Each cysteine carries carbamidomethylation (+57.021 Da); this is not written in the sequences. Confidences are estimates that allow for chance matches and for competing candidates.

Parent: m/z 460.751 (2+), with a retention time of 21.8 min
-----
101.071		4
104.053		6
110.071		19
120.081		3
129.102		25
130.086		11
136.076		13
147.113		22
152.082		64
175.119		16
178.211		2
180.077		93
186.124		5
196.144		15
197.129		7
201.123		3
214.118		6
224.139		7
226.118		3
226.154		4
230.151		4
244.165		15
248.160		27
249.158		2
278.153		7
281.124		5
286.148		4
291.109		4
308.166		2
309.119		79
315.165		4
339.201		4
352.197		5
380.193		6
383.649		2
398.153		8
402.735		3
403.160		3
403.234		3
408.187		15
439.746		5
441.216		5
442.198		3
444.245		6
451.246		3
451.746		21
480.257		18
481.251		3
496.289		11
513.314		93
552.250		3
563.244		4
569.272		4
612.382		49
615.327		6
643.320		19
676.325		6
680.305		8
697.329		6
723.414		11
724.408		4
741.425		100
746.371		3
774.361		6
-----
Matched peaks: 175.119 [y_1 +R], 513.314 [y_4 +PLQ], 612.382 [y_5 +V], 741.425 [y_6 +E], 180.077 [b_1 +(+42.01)-H], 309.119 [b_2 +E], 408.187 [b_3 +V], 286.148 [y_2-NH3], 496.289 [y_4-NH3], 723.414 [y_6-H2O], 291.109 [b_2-H2O], 152.082 [a_1], 281.124 [a_2], 380.193 [a_3], 451.746 [precursor-H2O^2+], 197.129 [int VP], 339.201 [int PLQ], 101.071 [Q immonium], 110.071 [H immonium]
Peptide call: (+42.01)-HEVPLQR
Reliability: 0.85
Alternatives: none close
PTMs: acetylation on the N-terminus | Explained intensity: 65% | Backbone bonds with an ion: 4 of 6 | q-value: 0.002 | Measured neutral mass: 919.487 Da | Stretches of unproven order: P4-Q6

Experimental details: Conditions of this sample: run type: standard; material: synthetic tryptic peptide pool. Run on Orbitrap Fusion ETD, fragmented with HCD. These are synthetic peptides, not a digest.